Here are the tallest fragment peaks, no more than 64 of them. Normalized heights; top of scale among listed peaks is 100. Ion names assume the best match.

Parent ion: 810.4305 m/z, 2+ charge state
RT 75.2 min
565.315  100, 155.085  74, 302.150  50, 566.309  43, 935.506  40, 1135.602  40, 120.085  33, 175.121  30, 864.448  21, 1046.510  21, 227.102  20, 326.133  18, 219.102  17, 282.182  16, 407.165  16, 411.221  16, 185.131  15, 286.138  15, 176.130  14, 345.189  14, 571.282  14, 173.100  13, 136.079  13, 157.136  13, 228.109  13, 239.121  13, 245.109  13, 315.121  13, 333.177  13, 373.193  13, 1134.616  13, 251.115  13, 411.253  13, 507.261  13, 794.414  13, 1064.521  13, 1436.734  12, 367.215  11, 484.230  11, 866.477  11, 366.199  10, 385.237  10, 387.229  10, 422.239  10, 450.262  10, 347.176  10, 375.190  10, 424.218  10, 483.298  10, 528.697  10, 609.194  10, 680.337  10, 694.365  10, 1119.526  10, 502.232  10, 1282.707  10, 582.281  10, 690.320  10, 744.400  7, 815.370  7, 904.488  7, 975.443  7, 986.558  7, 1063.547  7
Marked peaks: y1 +R (175.121); y5 (565.315); y6 +D (680.337); y8 +AI (864.448); y9 +A (935.506); y10 +Q (1063.547); y11 +A (1134.616); b2 +AL (185.131); b3 +P (282.182); y8-NH3++ (424.218); y10-NH3 (1046.510); a2 (157.136); int(PGF) (302.150); int(FAQ) (347.176); int(PGFA) (373.193); imm Y (136.079)
Assignment: ALPGFAQAAIDGYAVR (confidence 99%)
PTMs: none
Calculated monoisotopic mass: 1618.8467 Da
Error: -0.2 ppm
Backbone bonds with an ion: 9 of 15
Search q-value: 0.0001
Protein match: Molybdopterin molybdenumtransferase (Cgl0883, Q8NS03)
Protein positions: 42-57

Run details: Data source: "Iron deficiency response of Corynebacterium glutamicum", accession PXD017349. Origin (species): Corynebacterium glutamicum ATCC 13032. Sample conditions: strain: ATCC 13032; genotype: wild type; material: cells; medium: glucose minimal medium; time: late exponential phase; treatment: regular iron; dose: 36 µM iron. Proteins were cut into peptides with trypsin. Measured on TripleTOF 6600.